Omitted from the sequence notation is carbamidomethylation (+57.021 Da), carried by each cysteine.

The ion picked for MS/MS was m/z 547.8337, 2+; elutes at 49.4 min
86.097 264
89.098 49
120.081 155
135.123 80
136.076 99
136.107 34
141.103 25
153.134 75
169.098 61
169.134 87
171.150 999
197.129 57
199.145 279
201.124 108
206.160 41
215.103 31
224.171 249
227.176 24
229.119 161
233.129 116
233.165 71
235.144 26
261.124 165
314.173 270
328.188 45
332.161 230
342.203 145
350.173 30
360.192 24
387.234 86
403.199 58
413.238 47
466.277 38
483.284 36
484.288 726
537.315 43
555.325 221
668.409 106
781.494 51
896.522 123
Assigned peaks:
153.134 → y1 +K[Label:13C(6)]
224.171 → y2 +A
387.234 → y3 +Y
484.288 → y4 +P
555.325 → y5 +A
668.409 → y6 +L
781.494 → y7 +L
896.522 → y8 +D
199.145 → b2 +VV
314.173 → b3 +D
135.123 → y1-18
136.107 → y1-17
206.160 → y2-18
466.277 → y4-18
171.150 → a2
141.103 → int AP-28
169.098 → int AP
201.124 → int DL-28
215.103 → int VD
227.176 → int LL
229.119 → int DL
233.129 → int PY-28
261.124 → int PY
328.188 → int VDL
332.161 → int APY
342.203 → int DLL
403.199 → int APYA
413.238 → int DLLA
86.097 → Imm-L/I
136.076 → Imm-Y
Sequence: VVDLLAPYAK[Label:13C(6)] (prob. 0.99)
PTMs: a heavy SILAC label on K10
Monoisotopic mass: 1093.6479 Da
Residues the ladder does not order: none

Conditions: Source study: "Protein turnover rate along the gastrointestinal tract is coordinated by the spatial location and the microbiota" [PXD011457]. Derived from Mus musculus. Digestion protease: trypsin. Fragmentation was carried out by HCD.